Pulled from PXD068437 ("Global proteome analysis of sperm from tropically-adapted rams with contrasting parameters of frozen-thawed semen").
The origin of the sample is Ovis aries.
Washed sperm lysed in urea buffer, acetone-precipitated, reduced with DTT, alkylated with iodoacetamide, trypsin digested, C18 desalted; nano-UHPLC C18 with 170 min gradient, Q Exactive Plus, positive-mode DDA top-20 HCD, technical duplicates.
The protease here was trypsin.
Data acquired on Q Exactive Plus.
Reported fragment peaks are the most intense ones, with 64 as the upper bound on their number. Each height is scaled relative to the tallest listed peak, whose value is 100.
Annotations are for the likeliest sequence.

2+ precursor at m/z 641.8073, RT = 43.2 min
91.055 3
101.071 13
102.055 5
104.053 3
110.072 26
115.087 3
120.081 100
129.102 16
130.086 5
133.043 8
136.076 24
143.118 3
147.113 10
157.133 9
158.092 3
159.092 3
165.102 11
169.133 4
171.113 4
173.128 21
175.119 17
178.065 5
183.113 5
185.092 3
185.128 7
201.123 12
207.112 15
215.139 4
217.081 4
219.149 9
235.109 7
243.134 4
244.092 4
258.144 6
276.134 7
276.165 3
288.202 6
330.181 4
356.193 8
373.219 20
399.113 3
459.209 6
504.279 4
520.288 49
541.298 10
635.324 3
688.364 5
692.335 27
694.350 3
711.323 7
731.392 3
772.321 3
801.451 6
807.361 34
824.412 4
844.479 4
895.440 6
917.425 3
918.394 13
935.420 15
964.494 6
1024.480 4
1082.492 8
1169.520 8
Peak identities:
- y(1) +R, 175.119
- y(2) +T, 276.165
- y(3) +P, 373.219
- y(4) +F, 520.288
- y(6) +GD, 692.335
- y(7) +D, 807.361
- y(8) +Q, 935.420
- y(9) +F, 1082.492
- y(10) +S, 1169.520
- b(2) +LS, 201.123
- y(1)-NH3, 158.092
- y(3)-NH3, 356.193
- y(8)-NH3, 918.394
- y(8)-H2O++, 459.209
- b(2)-H2O, 183.113
- b(3)-H2O, 330.181
- a(2), 173.128
- int(SF-CO), 207.112
- int(SF), 235.109
- int(QD), 244.092
- int(FQ), 276.134
- Q immonium, 101.071
- F immonium, 120.081
Rank 1: LSFQDGDFPTR
Confidence: 99%
Competing matches: -
Mods: none | Chemical formula: C57H83N15O19 | Error: +0.8 ppm | Intensity explained: 61% | Bond coverage: 9 of 10 | Neutral mass: 1281.600 Da | Termini: one end was not made by the enzyme | Residues whose order the peaks leave open: G6-D7